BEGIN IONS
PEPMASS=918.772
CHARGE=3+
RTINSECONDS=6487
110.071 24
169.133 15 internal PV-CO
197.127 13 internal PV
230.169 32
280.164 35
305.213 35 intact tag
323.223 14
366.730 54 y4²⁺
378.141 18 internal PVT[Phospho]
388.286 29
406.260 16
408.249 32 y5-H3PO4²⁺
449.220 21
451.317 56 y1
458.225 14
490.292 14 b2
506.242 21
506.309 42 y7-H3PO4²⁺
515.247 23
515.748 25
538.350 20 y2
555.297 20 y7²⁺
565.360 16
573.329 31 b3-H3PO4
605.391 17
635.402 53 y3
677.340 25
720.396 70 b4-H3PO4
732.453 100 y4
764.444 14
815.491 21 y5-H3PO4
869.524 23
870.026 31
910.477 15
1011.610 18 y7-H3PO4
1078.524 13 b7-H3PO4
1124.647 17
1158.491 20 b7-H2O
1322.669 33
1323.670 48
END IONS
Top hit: [TMTpro]-ANT[Phospho]FPC[Carbamidomethyl]TPVSGEPVT[Phospho]PPSK[TMTpro] [95%]
Modifications: a TMTpro tag on the N-terminus, phosphorylation on T3, carbamidomethylation on C6, phosphorylation on T15 and a TMTpro tag on K19; Backbone bonds with an ion: 6 of 18; Measured neutral mass: 2753.294 Da

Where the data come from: Sample details: fraction: 6. enzyme=trypsin. Fragmentation method: HCD.